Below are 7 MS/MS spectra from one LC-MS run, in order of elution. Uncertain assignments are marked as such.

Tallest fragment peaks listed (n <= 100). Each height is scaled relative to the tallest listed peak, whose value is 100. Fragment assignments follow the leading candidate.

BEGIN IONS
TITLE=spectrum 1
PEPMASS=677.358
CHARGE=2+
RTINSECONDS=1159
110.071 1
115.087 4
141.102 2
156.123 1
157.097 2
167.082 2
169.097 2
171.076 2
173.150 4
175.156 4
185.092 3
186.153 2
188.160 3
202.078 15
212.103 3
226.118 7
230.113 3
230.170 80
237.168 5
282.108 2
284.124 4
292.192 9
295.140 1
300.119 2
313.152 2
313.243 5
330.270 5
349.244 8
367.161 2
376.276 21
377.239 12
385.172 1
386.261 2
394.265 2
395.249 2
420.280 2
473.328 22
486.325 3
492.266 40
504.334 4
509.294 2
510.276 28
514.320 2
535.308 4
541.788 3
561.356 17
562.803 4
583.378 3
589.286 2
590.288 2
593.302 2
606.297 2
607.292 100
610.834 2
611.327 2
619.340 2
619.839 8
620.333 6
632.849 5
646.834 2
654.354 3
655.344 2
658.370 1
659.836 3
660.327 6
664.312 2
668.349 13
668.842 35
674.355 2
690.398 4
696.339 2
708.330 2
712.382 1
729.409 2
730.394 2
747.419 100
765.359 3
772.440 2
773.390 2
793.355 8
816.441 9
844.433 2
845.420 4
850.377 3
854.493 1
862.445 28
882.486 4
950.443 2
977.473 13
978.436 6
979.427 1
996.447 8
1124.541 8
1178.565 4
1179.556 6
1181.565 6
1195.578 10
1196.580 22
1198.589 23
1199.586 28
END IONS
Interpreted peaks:
- 376.276: y1
- 504.334: y2
- 561.356: y3
- 690.398: y4
- 747.419: y5
- 862.445: y6
- 977.473: y7
- 377.239: b1
- 492.266: b2
- 607.292: b3
- 664.312: b4
- 793.355: b5
- 850.377: b6
- 978.436: b7
- 486.325: y2-H2O
- 729.409: y5-H2O
- 730.394: y5-NH3
- 844.433: y6-H2O
- 845.420: y6-NH3
- 589.286: b3-H2O
- 349.244: a1
- 765.359: a5
- 950.443: a7
- 668.349: parent-H2O²⁺
- 668.842: parent-NH3²⁺
- 230.170: tag ion
Interpretation: [TMT6plex]-FN[Deamidated]N[Deamidated]GEGQK[TMT6plex] - 99%
Stretches of unproven order: none

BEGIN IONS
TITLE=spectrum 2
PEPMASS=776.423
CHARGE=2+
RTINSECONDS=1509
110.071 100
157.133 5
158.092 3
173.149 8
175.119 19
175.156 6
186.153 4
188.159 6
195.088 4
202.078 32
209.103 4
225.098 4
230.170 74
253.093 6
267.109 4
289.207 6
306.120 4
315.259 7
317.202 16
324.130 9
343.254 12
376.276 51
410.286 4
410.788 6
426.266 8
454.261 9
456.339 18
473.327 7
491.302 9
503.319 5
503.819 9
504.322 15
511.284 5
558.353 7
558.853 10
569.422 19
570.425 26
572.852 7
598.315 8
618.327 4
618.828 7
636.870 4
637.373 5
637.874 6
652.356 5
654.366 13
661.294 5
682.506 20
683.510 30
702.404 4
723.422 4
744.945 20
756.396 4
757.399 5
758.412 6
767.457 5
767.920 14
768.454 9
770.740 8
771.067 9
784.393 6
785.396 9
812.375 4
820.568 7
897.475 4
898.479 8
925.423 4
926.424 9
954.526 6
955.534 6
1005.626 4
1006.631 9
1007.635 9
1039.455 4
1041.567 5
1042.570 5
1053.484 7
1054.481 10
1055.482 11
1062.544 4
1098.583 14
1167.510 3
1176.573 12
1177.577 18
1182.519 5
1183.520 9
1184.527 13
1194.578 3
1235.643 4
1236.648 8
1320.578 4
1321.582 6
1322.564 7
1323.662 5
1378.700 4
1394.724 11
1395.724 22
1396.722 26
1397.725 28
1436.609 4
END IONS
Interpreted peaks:
- 376.276: y1
- 491.302: y2
- 654.366: y3
- 767.457: y4
- 317.202: b1
- 454.261: b2
- 511.284: b3
- 598.315: b4
- 784.393: b5
- 897.475: b6
- 289.207: a1
- 426.266: a2
- 756.396: a5
- 110.071: immonium H
- 230.170: tag ion
- 757.399: a5 isotope
- 785.396: b5 isotope
- 898.479: b6 isotope
Interpretation: [TMT6plex]-SHGSWLYDK[TMT6plex] via the M+1 peak - 95%
Stretches of unproven order: none

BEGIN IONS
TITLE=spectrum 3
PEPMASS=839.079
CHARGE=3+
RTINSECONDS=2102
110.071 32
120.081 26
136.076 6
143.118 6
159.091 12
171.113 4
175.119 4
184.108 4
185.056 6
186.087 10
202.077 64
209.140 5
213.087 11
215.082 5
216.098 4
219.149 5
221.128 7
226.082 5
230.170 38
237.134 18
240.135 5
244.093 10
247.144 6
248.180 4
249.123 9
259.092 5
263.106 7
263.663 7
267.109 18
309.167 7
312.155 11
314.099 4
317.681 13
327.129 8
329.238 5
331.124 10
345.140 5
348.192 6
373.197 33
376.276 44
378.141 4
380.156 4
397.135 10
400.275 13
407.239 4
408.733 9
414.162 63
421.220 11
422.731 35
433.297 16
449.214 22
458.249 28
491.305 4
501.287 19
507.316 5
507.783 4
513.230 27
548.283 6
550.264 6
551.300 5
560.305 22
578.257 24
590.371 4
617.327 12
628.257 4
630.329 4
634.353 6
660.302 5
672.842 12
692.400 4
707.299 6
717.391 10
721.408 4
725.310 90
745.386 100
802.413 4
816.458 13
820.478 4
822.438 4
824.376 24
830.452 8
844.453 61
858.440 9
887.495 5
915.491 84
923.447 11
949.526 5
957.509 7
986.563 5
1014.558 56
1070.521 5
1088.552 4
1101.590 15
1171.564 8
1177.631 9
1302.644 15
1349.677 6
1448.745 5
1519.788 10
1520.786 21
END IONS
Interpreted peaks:
- 414.162: y3
- 513.230: y4
- 628.257: y5
- 725.310: y6
- 824.376: y7
- 923.447: y8
- 1070.521: y9
- 1171.564: y10
- 400.275: b2
- 560.305: b3
- 617.327: b4
- 745.386: b5
- 844.453: b6
- 915.491: b7
- 1014.558: b8
- 1101.590: b9
- 259.092: y2-H2O
- 707.299: y6-H2O
- 717.391: a5
- 816.458: a6
- 887.495: a7
- 986.563: a8
- 143.118: int(VA-CO)
- 171.113: int(VA)
- 186.087: int(GQ)
- 209.140: int(VH-CO)
- 213.087: int(PD)
- 216.098: int(NE-CO)
- 219.149: int(FV-CO)
- 221.128: int(TF-CO)
- 226.082: int(NE-H2O)
- 237.134: int(VH)
- 244.093: int(NE)
- 247.144: int(FV)
- 249.123: int(TF)
- 267.109: int(HE)
- 312.155: int(VPD)
- 327.129: int(NET-H2O)
- 331.124: int(SNE)
- 345.140: int(NET)
- 348.192: int(TFV)
- 449.214: int(PDVH)
- 578.257: int(PDVHE)
- 110.071: immonium H
- 120.081: immonium F
- 230.170: tag ion
Interpretation: [TMT6plex]-GIC[Carbamidomethyl]GQVAVSNETFVVPDVHEE - 99%
Stretches of unproven order: G1-I2, N10-E11, H19-E21

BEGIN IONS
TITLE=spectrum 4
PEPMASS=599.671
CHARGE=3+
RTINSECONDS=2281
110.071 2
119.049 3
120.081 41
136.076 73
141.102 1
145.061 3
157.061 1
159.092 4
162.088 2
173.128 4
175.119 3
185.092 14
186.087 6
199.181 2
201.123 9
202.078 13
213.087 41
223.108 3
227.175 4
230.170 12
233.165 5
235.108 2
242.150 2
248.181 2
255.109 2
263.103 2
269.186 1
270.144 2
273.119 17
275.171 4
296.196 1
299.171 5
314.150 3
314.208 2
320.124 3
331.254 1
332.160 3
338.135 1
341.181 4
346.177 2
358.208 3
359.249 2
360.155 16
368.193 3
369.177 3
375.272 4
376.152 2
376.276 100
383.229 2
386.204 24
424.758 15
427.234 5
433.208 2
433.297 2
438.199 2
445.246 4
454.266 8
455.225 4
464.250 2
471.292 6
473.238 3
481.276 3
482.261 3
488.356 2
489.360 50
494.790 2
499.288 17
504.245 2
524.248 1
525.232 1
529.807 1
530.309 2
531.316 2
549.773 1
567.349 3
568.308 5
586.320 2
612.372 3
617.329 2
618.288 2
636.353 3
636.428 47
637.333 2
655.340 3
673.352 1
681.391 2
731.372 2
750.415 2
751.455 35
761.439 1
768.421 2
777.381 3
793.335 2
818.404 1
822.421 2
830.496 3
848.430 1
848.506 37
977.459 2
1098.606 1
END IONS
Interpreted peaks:
- 376.276: y1
- 489.360: y2
- 636.428: y3
- 751.455: y4
- 848.506: y5
- 424.758: y5²⁺
- 1098.606: y7
- 201.123: b2
- 386.204: b4
- 499.288: b5
- 612.372: b6
- 359.249: y1-NH3
- 830.496: y5-H2O
- 368.193: b4-H2O
- 369.177: b4-NH3
- 481.276: b5-H2O
- 482.261: b5-NH3
- 681.391: b7-H2O
- 768.421: b8-H2O
- 173.128: a2
- 358.208: a4
- 471.292: a5
- 145.061: int(SG)
- 185.092: int(PD-CO)
- 186.087: int(GQ)
- 199.181: int(LL-CO)
- 213.087: int(PD)
- 227.175: int(LL)
- 235.108: int(DF-CO)
- 242.150: int(QL)
- 255.109: int(SGQ-H2O)
- 263.103: int(DF)
- 273.119: int(SGQ)
- 296.196: int(LLS-H2O)
- 299.171: int(GQL)
- 314.208: int(LLS)
- 320.124: int(SSY-H2O)
- 338.135: int(SSY)
- 360.155: int(PDF)
- 376.152: int(YPD)
- 473.238: int(PDFI)
- 120.081: immonium F
- 136.076: immonium Y
- 230.170: tag ion
Interpretation: ISGQLLSSYPDFIK[TMT6plex] - 99%
Stretches of unproven order: I1-S2, G3-Q4, S8-Y9

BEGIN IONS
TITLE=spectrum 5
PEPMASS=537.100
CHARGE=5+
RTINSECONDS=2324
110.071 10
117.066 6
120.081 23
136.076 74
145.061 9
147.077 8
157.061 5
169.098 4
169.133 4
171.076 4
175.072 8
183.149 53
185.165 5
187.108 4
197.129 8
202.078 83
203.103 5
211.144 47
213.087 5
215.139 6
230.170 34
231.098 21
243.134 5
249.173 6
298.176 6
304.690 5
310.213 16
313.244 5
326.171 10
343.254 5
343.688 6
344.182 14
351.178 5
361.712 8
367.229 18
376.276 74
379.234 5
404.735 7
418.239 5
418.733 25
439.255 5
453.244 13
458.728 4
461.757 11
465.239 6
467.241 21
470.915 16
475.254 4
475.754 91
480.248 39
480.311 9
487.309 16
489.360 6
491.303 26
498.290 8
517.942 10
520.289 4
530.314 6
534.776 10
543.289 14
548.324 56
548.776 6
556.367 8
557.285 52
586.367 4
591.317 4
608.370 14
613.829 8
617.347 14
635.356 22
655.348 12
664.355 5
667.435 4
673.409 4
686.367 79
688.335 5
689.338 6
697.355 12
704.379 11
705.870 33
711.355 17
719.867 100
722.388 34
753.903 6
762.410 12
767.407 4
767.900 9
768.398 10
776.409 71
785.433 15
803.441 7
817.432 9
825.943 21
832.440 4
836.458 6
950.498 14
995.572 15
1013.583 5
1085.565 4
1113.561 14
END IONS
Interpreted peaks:
- 376.276: y1
- 491.303: y2
- 548.324: y3
- 635.356: y4
- 722.388: y5
- 367.229: b1
- 480.311: b2
- 608.370: b3
- 304.690: b3²⁺
- 361.712: b4²⁺
- 836.458: b5
- 418.733: b5²⁺
- 950.498: b6
- 475.754: b6²⁺
- 1113.561: b7
- 557.285: b7²⁺
- 613.829: b8²⁺
- 655.348: b9²⁺
- 719.867: b10²⁺
- 776.409: b11²⁺
- 825.943: b12²⁺
- 530.314: y3-H2O
- 617.347: y4-H2O
- 704.379: y5-H2O
- 803.441: y6-H2O
- 1013.583: y8-H2O
- 467.241: b6-NH3²⁺
- 548.776: b7-NH3²⁺
- 711.355: b10-NH3²⁺
- 767.407: b11-H2O²⁺
- 767.900: b11-NH3²⁺
- 817.432: b12-NH3²⁺
- 1085.565: a7
- 117.066: int(SG-CO)
- 145.061: int(SG)
- 147.077: int(SS-CO)
- 157.061: int(SS-H2O)
- 169.098: int(VS-H2O)
- 169.133: int(LT[Dehydrated]-CO)
- 175.072: int(SS)
- 183.149: int(PI-CO)
- 187.108: int(VS)
- 197.129: int(LT[Dehydrated])
- 211.144: int(PI)
- 213.087: int(T[Dehydrated]E)
- 215.139: int(EI-CO)
- 243.134: int(EI)
- 310.213: int(IVP)
- 326.171: int(LT[Dehydrated]E)
- 439.255: int(LT[Dehydrated]EI)
- 110.071: immonium H
- 136.076: immonium Y
- 230.170: tag ion
- 768.398: b11-NH3²⁺ isotope
Interpretation: [TMT6plex]-HLQNNNYLT[Dehydrated]EIVPIVSSGDK[TMT6plex] - 70%; else [TMT6plex]-HLQNNNYLTE[Dehydrated]IVPIVSSGDK[TMT6plex] - 20%
Too few site-determining ions to place the modification firmly.

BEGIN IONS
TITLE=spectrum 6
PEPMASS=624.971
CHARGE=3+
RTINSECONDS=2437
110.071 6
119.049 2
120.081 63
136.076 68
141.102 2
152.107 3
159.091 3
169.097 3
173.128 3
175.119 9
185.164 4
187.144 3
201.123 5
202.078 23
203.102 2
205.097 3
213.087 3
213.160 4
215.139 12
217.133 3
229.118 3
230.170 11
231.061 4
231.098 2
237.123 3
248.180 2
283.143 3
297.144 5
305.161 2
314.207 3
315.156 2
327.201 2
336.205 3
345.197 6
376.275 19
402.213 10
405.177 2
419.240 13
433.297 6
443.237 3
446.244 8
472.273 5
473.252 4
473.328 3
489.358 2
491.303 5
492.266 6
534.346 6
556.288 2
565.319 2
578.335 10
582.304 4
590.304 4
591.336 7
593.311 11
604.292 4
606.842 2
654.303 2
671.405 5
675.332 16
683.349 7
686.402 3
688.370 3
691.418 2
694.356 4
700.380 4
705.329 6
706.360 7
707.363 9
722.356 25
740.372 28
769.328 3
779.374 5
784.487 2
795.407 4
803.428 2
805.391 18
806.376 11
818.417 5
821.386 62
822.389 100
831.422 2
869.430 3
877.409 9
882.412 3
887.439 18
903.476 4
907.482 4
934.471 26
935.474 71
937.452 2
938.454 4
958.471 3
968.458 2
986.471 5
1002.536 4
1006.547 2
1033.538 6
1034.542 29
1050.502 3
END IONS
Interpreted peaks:
- 175.119: y1
- 654.303: y5
- 769.328: y6
- 882.412: y7
- 473.252: b2
- 604.292: b3
- 675.332: b4
- 806.376: b5
- 877.409: b6
- 443.237: y4-CH4SO
- 590.304: y5-CH4SO
- 705.329: y6-CH4SO
- 818.417: y7-CH4SO
- 1002.536: y9-CH4SO
- 120.081: immonium F
- 230.170: tag ion
Interpretation: [TMT6plex]-NEMAMAIIDFM[Oxidation]GQR via the M+1 peak - 55%; else none of these - 45%

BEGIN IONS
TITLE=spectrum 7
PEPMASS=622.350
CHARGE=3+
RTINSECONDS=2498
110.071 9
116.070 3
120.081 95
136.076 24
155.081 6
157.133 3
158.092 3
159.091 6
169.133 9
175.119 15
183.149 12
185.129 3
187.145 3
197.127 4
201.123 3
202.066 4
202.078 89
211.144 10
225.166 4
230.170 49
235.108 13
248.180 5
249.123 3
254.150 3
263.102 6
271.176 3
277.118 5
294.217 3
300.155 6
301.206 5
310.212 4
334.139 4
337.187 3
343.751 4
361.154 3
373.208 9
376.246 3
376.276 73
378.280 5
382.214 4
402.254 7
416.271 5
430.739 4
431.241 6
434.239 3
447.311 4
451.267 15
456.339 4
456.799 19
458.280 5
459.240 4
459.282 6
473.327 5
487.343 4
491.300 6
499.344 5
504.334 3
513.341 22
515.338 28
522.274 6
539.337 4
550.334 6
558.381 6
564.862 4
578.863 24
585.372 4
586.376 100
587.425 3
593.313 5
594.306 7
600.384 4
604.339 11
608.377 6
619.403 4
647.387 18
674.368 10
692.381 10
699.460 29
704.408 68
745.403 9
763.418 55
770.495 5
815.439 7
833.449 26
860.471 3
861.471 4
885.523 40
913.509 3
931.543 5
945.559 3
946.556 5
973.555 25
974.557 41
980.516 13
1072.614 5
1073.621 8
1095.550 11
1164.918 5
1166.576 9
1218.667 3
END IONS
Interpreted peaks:
- 175.119: y1
- 451.267: y3
- 550.334: y4
- 647.387: y5
- 704.408: y6
- 833.449: y7
- 980.516: y8
- 1095.550: y9
- 1166.576: y10
- 301.206: b1
- 402.254: b2
- 515.338: b3
- 586.376: b4
- 699.460: b5
- 770.495: b6
- 885.523: b7
- 158.092: y1-NH3
- 271.176: y2-NH3
- 434.239: y3-NH3
- 815.439: y7-H2O
- 487.343: a3
- 558.381: a4
- 155.081: int(GP)
- 157.133: int(IA-CO)
- 169.133: int(PV-CO)
- 185.129: int(IA)
- 197.127: int(PV)
- 235.108: int(DF-CO)
- 249.123: int(FE-CO)
- 254.150: int(GPV)
- 263.102: int(DF)
- 277.118: int(FE)
- 300.155: int(IAD)
- 334.139: int(ADF)
- 120.081: immonium F
- 136.076: immonium Y
- 230.170: tag ion
Interpretation: [TMT6plex]-ATIAIADFEGPVYLR - 50%; else [TMT6plex]-ATLAIADFEGPVYLR - 50%
Mass alone cannot separate the I and L versions.

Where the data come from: Biological source: Chryseobacterium sp. P567. A doxycycline-degrading bacterium, Chryseobacterium sp. WX1, was studied to understand the molecular basis of doxycycline degradation. Cells were grown in triplicate in degradation medium with or without doxycycline (50 mg/L) for 24 h, and proteomes were compared by TMT-labelled quantitative proteomics, with the pooled TMT sample fractionated into 14 runs. Sample details: strain: WX1; material: cells; time: 24 h; medium: doxycycline degradation medium. The protein sample was treated with trypsin for digestion. These are HCD spectra acquired on Orbitrap Exploris 480.